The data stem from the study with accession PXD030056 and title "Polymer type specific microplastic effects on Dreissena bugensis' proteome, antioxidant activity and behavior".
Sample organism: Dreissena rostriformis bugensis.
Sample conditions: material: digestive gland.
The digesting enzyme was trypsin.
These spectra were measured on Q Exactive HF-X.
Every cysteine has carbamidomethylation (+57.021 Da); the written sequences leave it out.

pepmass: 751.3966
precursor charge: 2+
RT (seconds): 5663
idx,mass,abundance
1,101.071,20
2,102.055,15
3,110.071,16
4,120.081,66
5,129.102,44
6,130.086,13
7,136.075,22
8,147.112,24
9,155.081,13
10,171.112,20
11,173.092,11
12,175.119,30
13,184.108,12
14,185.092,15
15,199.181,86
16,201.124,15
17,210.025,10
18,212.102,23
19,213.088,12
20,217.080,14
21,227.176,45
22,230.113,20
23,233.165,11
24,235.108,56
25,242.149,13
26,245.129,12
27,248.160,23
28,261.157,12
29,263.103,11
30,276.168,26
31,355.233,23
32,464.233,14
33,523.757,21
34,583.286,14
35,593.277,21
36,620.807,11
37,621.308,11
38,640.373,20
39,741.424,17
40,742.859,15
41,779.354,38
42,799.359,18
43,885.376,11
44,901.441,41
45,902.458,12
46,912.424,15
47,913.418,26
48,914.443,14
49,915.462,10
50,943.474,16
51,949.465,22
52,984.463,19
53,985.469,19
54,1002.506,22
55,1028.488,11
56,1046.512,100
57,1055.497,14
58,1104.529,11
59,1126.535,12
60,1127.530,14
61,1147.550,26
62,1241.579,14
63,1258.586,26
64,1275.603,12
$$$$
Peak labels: 147.112: y(1) +K | 248.160: y(2) +T | 464.233: y(4) +TD | 593.277: y(5) +E | 779.354: y(6) +W | 949.465: y(8) +GL | 1046.512: y(9) +P | 523.757: y(9)^2+ | 1147.550: y(10) +T | 1275.603: y(11) +Q | 227.176: b(2) +II | 355.233: b(3) +Q | 129.102: y(1)-H2O | 130.086: y(1)-NH3 | 1258.586: y(11)-NH3 | 199.181: a(2) | 583.286: int. PGLWE | 101.071: imm(Q) | 102.055: imm(E)
Sequences that fit:
1. IIQTPGLWETDTK (prob. 0.99)
Modifications: none
Molecular formula: C68H108N16O22
Theoretical neutral mass: 1500.7824 Da
Error: -2.5 ppm
Matched intensity: 42%
Bonds covered: 9 of 12
Measured neutral mass: 1500.779 Da